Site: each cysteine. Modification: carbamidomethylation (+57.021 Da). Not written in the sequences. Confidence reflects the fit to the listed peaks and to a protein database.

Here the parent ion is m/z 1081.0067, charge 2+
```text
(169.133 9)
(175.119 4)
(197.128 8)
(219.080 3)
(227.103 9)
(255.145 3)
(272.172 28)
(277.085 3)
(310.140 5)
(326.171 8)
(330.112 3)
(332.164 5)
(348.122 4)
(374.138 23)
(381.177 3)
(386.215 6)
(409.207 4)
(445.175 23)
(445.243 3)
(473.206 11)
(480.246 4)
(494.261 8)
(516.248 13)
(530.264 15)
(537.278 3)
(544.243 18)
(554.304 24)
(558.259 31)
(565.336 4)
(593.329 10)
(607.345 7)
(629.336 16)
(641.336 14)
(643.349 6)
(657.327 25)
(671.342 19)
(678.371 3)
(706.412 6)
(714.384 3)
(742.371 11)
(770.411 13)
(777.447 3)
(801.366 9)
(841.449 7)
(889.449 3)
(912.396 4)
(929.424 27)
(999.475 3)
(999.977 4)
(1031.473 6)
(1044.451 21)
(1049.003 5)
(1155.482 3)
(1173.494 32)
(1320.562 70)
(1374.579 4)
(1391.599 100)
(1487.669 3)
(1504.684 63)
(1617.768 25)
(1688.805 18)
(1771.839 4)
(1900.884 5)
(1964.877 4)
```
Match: VPEM(ox)ALLAFEDQCSPANPR - 99%
Explained intensity: 91% | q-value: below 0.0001 | Measured neutral mass: 2159.999 Da
Assignments:
  169.133 a2
  175.119 y1
  197.128 b2
  219.080 int(M(ox)A)
  227.103 int(PE)
  255.145 y2-NH3
  272.172 y2
  277.085 int(EM(ox))
  326.171 b3
  330.112 int(EM(ox)A-H2O)
  332.164 int(M(ox)AL)
  348.122 int(EM(ox)A)
  374.138 int(PEM(ox))
  386.215 y3
  409.207 b4-CH4SO
  445.175 int(PEM(ox)A)
  473.206 b4
  480.246 b5-CH4SO
  516.248 a5
  537.278 y5-NH3
  544.243 b5
  554.304 y5
  558.259 int(PEM(ox)AL)
  593.329 b6-CH4SO
  629.336 a6
  641.336 y6
  657.327 b6
  671.342 int(PEM(ox)ALL)
  706.412 b7-CH4SO
  770.411 b7
  777.447 b8-CH4SO
  801.366 y7
  841.449 b8
  912.396 y8-NH3
  929.424 y8
  999.475 y18-CH4SO++
  999.977 y18-CH4SO++ isotope
  1031.473 y18++
  1044.451 y9
  1049.003 p-CH4SO++
  1155.482 y10-H2O
  1173.494 y10
  1320.562 y11
  1374.579 y12-NH3
  1391.599 y12
  1487.669 y13-NH3
  1504.684 y13
  1617.768 y14
  1688.805 y15
  1771.839 y16-CH4SO
  1900.884 y17-CH4SO
  1964.877 y17

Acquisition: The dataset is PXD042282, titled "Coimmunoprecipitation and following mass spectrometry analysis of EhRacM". The sample derives from Entamoeba histolytica HM-1:IMSS. Sample conditions: strain: HM-1:IMSS; material: trophozoites; genotype: empty vector (pEhEx-HA mock); treatment: DSP crosslinking; medium: BIS medium; extract: anti-HA co-immunoprecipitation eluate. The digestion used trypsin. Spectra were acquired on Orbitrap Fusion Lumos.